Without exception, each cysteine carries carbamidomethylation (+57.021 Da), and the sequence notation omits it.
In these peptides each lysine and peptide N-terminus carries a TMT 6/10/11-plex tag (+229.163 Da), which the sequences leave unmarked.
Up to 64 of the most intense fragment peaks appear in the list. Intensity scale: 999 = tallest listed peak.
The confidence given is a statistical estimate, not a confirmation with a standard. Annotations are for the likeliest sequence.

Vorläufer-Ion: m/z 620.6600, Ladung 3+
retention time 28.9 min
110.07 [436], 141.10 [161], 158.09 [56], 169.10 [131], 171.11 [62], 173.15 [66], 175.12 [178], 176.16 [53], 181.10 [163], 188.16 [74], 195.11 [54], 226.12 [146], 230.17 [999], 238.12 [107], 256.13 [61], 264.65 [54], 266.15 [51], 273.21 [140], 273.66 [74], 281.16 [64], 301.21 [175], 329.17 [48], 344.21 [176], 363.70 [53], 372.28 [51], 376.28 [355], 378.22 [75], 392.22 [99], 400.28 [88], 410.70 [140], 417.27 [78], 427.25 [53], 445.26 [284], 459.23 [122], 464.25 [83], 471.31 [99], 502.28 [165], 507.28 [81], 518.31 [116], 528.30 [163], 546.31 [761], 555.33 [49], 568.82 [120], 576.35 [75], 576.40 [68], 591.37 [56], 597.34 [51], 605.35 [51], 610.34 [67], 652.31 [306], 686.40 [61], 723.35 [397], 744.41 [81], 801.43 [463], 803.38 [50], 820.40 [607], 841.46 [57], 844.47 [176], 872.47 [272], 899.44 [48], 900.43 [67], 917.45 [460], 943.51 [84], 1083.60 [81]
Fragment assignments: {"175.12": "y1 +R", "464.25": "y4 +TST", "652.31": "y6 +GM", "723.35": "y7 +A", "820.40": "y8 +P", "410.70": "y8^2", "917.45": "y9 +P", "459.23": "y9^2", "344.21": "b1 +N", "445.26": "b2 +T", "546.31": "b3 +T", "744.41": "b5 +PT", "801.43": "b6 +G", "872.47": "b7 +A", "943.51": "b8 +A", "158.09": "y1-NH3", "803.38": "y8-NH3", "899.44": "y9-H2O", "900.43": "y9-NH3", "427.25": "b2-H2O", "528.30": "b3-H2O", "417.27": "a2", "518.31": "a3", "844.47": "a7", "141.10": "int. AP-CO", "169.10": "int. AP", "195.11": "int. PP", "226.12": "int. PAG", "238.12": "int. PTG-H2O", "256.13": "int. PTG", "266.15": "int. APP", "230.17": "whole tag"}
Hits:
1) NTTPTGAAPPAGMTSTR	99%
Mods: only the fixed ones; Error: +9.2 ppm; Matched intensity: 68%; Protein: Microtubule-associated protein 4 (Map4, P27546); Species: Mus musculus; Measured neutral mass: 1858.958 Da

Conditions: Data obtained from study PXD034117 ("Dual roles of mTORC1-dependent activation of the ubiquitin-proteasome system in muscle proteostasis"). Taxon: Mus musculus. Proteins were proteolysed with trypsin. These spectra were measured on Q Exactive HF.